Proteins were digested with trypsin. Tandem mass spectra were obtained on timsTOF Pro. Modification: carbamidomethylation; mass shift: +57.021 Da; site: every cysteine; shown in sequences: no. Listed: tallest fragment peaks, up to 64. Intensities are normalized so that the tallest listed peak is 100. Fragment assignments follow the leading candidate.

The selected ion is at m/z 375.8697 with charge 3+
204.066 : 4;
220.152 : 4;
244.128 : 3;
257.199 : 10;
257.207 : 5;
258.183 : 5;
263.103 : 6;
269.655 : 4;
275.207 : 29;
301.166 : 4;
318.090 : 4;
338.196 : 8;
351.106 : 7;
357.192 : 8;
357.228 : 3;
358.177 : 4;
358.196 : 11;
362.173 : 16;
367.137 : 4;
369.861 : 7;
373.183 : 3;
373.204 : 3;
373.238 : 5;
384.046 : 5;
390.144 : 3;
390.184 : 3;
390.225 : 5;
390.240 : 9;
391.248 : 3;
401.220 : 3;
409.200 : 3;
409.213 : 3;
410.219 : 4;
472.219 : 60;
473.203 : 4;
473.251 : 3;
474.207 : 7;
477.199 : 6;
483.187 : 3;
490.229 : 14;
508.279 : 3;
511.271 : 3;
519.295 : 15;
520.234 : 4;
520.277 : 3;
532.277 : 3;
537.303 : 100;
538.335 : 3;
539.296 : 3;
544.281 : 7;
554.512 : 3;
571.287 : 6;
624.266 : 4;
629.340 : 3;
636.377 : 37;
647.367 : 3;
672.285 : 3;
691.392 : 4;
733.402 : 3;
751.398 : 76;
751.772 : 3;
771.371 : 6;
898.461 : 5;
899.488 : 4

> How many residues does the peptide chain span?
The peptide is 9 residues long.

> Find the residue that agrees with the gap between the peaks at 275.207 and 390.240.
The step is 115.033; aspartate (D) has residue mass 115.027 and matches it.

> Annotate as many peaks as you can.
244.128 (DK internal) | 257.199 (y2-H2O) | 258.183 (y2-NH3) | 263.103 (FD internal) | 275.207 (y2) | 357.192 (b3-H2O) | 358.177 (b3-NH3) | 362.173 (VFD internal) | 369.861 (precursor-H2O³⁺) | 373.204 (y3-NH3) | 390.240 (y3) | 472.219 (b4-H2O) | 473.203 (b4-NH3) | 477.199 (DVFD internal) | 490.229 (b4) | 519.295 (y4-H2O) | 520.277 (y4-NH3) | 537.303 (y4) | 571.287 (b5-H2O) | 636.377 (y5) | 751.398 (y6) | 898.461 (y7)

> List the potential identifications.
1) QVFDVFDKK (99%)

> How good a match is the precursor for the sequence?
The calculated value is m/z 375.8695, and the resulting error is +0.6 ppm.